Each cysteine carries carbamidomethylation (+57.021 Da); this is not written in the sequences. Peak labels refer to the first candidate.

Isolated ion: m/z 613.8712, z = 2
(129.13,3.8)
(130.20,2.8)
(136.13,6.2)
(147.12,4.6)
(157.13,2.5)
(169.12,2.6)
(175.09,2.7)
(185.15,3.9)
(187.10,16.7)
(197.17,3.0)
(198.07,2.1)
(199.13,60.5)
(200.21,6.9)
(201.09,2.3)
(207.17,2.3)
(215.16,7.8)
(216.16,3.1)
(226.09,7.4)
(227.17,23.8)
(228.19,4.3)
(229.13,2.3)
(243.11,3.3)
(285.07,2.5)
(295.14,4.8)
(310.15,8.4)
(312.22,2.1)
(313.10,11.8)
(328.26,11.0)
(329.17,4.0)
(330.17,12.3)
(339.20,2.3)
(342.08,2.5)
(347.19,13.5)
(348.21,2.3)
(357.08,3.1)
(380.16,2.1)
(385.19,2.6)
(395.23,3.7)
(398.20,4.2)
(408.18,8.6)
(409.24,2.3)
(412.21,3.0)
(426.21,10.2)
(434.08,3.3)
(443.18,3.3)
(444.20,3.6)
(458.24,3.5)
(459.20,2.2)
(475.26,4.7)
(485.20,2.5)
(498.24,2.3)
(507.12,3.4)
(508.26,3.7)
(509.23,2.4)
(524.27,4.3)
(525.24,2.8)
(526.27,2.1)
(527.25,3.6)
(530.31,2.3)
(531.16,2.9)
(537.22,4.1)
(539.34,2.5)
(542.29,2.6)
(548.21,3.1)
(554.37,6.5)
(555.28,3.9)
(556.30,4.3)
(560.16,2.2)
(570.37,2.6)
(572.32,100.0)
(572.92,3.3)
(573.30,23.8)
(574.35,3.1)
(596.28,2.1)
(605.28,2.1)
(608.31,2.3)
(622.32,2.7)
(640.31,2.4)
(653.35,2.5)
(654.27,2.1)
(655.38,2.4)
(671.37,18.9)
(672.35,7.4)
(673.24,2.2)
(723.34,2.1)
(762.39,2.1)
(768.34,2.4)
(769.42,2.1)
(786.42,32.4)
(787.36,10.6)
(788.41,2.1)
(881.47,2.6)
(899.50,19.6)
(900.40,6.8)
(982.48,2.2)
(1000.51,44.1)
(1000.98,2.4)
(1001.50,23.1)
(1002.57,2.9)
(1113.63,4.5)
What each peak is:
572.32,y5
199.13,a2
1000.51,y9
786.42,y7
227.17,b2
899.50,y8
671.37,y6
347.19,y3
330.17,y3-NH3
328.26,b3
787.36,y7 iso1
310.15,b3-H2O
672.35,y6 iso1
900.40,y8 iso1
554.37,y5-H2O
475.26,y4
147.12,y1
1113.63,y10
556.30,b5
458.24,y4-NH3
243.11,y2-NH3
881.47,y8-H2O
653.35,y6-H2O
655.38,b6
Plausible peptides:
1. IITLDVPQSLK (confidence 0.99)
PTMs: none
Formula: C56H99N13O17
Monoisotopic mass: 1225.7282 Da
Cleavages seen: 9 of 10
Source protein: Chaperone protein ClpB (clpB, Q118T1)
Organism: Trichodesmium erythraeum
Neutral mass: 1225.728 Da

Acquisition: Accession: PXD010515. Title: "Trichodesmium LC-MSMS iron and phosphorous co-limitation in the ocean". The specimen is from Trichodesmium erythraeum IMS101. Conditions of this sample: strain: IMS101. The proteins were cleaved with trypsin. Acquisition was done on Orbitrap Fusion. Low-resolution MS/MS; allow 0.5 m/z on fragment masses.